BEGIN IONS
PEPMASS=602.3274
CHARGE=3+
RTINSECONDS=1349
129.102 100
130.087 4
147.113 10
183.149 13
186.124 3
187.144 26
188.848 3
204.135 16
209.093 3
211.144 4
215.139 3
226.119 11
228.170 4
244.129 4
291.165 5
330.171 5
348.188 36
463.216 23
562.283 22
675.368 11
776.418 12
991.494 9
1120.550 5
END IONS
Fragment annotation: 129.102 (y1-H2O), 130.087 (y1-NH3), 147.113 (y1), 186.124 (y2-H2O), 187.144 (internal TI-CO), 204.135 (y2), 211.144 (b2-NH3), 215.139 (internal TI), 228.170 (b2), 244.129 (internal DK), 291.165 (y3), 348.188 (y4), 463.216 (y5), 562.283 (y6), 675.368 (y7), 776.418 (y8), 1120.550 (y11)
Best match: KVTIDKENTTIVDGSGK
Match confidence: near certain, 99%
Modifications: none; Elemental formula: C76H133N21O29; Calculated mass: 1803.9578 Da; Share of listed intensity explained: 87%; Cleavages seen: 10 of 16; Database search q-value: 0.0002; Measured neutral mass: 1803.960 Da; Stretches of unproven order: K1-V2, T3-K6, E7-T9

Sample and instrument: Sample species: Hyphomicrobium sp. MC8b. Sample details: strain: MC8b; material: cells; medium: mineral minimal medium; time: exponential phase; genome: PRJEB40967. The proteins underwent trypsin digestion. Spectrometer: Q Exactive HF.